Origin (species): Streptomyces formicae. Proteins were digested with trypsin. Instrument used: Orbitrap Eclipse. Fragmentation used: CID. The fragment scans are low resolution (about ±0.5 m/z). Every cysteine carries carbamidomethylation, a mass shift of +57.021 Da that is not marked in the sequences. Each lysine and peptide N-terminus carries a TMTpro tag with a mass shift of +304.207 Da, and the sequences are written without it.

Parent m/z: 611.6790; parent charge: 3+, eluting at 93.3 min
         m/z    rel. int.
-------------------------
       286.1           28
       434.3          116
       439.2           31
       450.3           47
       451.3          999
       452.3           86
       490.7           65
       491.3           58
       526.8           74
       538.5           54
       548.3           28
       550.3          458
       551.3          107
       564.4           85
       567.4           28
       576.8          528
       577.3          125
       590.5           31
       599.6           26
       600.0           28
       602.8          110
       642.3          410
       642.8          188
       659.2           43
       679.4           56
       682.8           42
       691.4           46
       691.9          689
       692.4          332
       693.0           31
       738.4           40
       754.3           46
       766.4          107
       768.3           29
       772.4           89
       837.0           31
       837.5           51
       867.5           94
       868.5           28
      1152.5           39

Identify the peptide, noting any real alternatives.
WNYVLDGMVK
P(correct): 99%

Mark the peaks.
434.3 [y(1)-NH3 or b(4)++], 451.3 [y(1)], 452.3 [y(1) iso1], 490.7 [b(5)++], 491.3 [b(1)], 548.3 [b(6)++], 550.3 [y(2)], 551.3 [y(2) iso1], 576.8 [b(7)++], 642.3 [b(8)++], 682.8 [b(9)-H2O++], 691.9 [b(9)++], 738.4 [y(4)], 768.3 [b(3)], 867.5 [b(4)], 868.5 [b(4) iso1], 1152.5 [b(7)]

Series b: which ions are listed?
b1, b3, b4, b5, b6, b7, b8 and b9.